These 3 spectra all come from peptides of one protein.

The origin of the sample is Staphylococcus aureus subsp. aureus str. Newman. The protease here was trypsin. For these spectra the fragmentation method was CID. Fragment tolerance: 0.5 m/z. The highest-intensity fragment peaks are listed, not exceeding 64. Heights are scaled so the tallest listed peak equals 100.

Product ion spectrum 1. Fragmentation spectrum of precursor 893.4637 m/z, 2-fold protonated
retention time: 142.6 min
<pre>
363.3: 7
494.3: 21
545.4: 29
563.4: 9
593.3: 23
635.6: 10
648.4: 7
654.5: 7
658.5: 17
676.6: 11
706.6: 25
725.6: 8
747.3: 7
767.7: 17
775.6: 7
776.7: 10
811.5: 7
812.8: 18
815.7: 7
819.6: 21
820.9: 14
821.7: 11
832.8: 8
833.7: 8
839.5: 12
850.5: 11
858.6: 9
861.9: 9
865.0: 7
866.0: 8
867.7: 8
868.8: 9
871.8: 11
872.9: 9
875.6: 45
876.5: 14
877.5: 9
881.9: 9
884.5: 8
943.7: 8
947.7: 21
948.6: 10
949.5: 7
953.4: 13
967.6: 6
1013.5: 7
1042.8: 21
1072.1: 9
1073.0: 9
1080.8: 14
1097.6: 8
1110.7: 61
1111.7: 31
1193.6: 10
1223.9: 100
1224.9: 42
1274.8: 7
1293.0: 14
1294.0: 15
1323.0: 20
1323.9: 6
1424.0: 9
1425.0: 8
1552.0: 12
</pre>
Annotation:
| m/z | ion |
|---|---|
| 363.3 | b3 |
| 494.3 | y4 |
| 545.4 | b5-H2O |
| 563.4 | b5 |
| 593.3 | y5 |
| 648.4 | a6 |
| 658.5 | b6-H2O |
| 676.6 | b6 |
| 706.6 | y6 |
| 767.7 | y13-H2O^2+ |
| 776.7 | y13^2+ |
| 811.5 | a7 |
| 819.6 | y7 |
| 839.5 | b7 |
| 884.5 | parent-H2O^2+ |
| 947.7 | y8 |
| 948.6 | y8 iso1 |
| 967.6 | b8 |
| 1080.8 | b9 |
| 1110.7 | y9 |
| 1111.7 | y9 iso1 |
| 1193.6 | b10 |
| 1223.9 | y10 |
| 1224.9 | y10 iso1 |
| 1274.8 | b11-H2O |
| 1293.0 | b11 |
| 1323.0 | y11 |
| 1323.9 | y11 iso1 |
| 1424.0 | y12 |
| 1425.0 | y12 iso1 |
| 1552.0 | y13 |
Assignment: SM(+15.99)QTVLYQILVDMTK
Certainty: confident, 99%
Other contenders: none found

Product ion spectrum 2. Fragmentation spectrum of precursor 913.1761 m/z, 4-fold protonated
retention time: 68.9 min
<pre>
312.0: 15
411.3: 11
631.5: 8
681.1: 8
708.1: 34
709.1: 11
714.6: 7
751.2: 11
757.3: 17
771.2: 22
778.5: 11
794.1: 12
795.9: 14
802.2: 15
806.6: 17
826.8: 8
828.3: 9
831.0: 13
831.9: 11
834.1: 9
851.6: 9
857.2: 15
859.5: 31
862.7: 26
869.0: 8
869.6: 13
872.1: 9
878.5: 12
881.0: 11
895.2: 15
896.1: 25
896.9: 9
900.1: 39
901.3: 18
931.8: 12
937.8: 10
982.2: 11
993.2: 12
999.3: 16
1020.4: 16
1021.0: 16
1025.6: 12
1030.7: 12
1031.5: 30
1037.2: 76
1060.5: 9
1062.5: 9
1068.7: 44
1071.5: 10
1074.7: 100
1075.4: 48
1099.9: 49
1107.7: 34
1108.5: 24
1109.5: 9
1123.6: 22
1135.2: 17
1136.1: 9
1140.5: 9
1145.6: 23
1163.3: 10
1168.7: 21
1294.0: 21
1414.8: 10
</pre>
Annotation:
| m/z | ion |
|---|---|
| 411.3 | b4-H2O |
| 681.1 | y19^3+ |
| 708.1 | y13^2+ |
| 714.6 | y20^3+ |
| 757.3 | y22^3+ |
| 794.1 | y15^2+ |
| 828.3 | b8 |
| 896.1 | y26^3+ |
| 1020.4 | y19^2+ |
| 1037.2 | y30^3+ |
| 1071.5 | y20^2+ |
| 1074.7 | y31^3+ |
| 1099.9 | y21^2+ |
| 1107.7 | y32^3+ |
| 1123.6 | y10 |
| 1135.2 | y22^2+ |
| 1294.0 | y25^2+ |
| 1414.8 | y13 or b28^2+ |
Assignment: ESLVINGDHVTTDAGTGC(+57.02)VHTAPGHGEDDYIVGQK
Certainty: confident, 99%
Other contenders: none found

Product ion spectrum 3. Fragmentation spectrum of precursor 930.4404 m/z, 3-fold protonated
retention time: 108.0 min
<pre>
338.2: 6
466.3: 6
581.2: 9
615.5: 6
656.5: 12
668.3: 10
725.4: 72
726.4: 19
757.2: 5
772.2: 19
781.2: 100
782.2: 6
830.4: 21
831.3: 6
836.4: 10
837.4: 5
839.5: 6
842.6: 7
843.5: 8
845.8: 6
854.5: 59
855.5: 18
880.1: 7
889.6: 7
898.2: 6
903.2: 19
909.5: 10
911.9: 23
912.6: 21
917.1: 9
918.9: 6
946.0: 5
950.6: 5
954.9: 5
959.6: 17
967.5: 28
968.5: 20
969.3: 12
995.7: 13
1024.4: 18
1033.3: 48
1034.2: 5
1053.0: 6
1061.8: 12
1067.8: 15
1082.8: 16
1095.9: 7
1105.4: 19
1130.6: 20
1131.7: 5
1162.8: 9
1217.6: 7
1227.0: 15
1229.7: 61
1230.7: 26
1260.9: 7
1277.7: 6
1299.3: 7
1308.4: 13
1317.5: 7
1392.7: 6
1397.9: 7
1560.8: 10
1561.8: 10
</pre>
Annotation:
| m/z | ion |
|---|---|
| 338.2 | y2 |
| 466.3 | y3 |
| 581.2 | y4 |
| 615.5 | b11^2+ |
| 656.5 | b6 |
| 668.3 | y5 |
| 725.4 | y6 |
| 726.4 | y6 iso1 |
| 757.2 | b14^2+ |
| 781.2 | y13^2+ |
| 830.4 | b15^2+ |
| 836.4 | y7-H2O |
| 854.5 | y7 or y14^2+ |
| 898.2 | y15^2+ |
| 903.2 | b16-H2O^2+ |
| 911.9 | y23^3+ or b16^2+ |
| 950.6 | y8-NH3 |
| 959.6 | b17-H2O^2+ |
| 967.5 | y8 |
| 995.7 | b9 |
| 1024.4 | b18-H2O^2+ |
| 1033.3 | b18^2+ |
| 1061.8 | b19^2+ |
| 1067.8 | y18^2+ |
| 1082.8 | b10 |
| 1105.4 | b20^2+ |
| 1130.6 | y9 |
| 1131.7 | y9 iso1 |
| 1162.8 | b21^2+ |
| 1217.6 | b22-H2O^2+ |
| 1227.0 | b22^2+ |
| 1229.7 | b11 |
| 1230.7 | b11 iso1 |
| 1260.9 | y21^2+ |
| 1277.7 | y10 |
| 1299.3 | b23-H2O^2+ |
| 1308.4 | b23^2+ or y22-H2O^2+ |
| 1392.7 | y11 |
| 1397.9 | b13 |
| 1560.8 | y13 |
| 1561.8 | y13 iso1 |
Assignment: GVLETRPELSFPADM(+15.99)YLEGSDQYR
Certainty: confident, 99%
Other contenders: none found

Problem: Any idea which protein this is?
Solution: Isoleucine--tRNA ligase (ileS, A6QG93).

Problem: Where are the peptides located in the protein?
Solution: ESLVINGDHVTTDAGTGCVHTAPGHGEDDYIVGQK (306-340), GVLETRPELSFPADMYLEGSDQYR (537-560), SMQTVLYQILVDMTK (740-754).

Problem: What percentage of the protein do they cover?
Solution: Together they cover 74 out of 917 residues (8%).